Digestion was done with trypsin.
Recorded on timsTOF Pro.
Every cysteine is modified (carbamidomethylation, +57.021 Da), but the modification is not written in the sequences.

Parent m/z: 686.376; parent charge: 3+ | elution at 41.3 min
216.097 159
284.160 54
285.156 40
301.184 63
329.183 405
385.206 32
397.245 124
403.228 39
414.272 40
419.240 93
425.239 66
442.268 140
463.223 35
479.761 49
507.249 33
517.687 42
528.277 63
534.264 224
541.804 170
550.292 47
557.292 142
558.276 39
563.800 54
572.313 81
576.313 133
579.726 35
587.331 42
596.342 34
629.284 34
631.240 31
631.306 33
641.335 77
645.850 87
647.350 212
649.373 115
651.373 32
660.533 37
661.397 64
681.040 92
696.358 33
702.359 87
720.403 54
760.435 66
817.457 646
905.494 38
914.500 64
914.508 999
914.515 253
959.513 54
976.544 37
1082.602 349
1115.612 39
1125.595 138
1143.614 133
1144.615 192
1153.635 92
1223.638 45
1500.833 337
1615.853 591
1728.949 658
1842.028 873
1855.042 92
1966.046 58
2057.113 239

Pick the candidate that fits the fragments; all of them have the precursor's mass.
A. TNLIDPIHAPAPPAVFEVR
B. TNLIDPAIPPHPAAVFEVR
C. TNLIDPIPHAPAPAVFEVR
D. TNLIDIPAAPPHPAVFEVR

A.

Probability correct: 0.99
Labelled peaks:
  403.228 y3
  550.292 y4
  649.373 y5
  720.403 y6
  817.457 y7
  914.508 y8
  1082.602 y10
  541.804 y10(2+)
  1153.635 y11
  645.850 y12(2+)
  1500.833 y14
  1615.853 y15
  1728.949 y16
  1842.028 y17
  216.097 b2
  329.183 b3
  442.268 b4
  557.292 b5
  1143.614 b11
  572.313 b11(2+)
  425.239 b4-NH3
  528.277 b10-NH3(2+)
  1125.595 b11-H2O
  563.800 b11-NH3(2+)
  1223.638 b12-NH3
  301.184 a3
  414.272 a4
  2057.113 precursor
  419.240 int. PIHA
  587.331 int. PIHAPA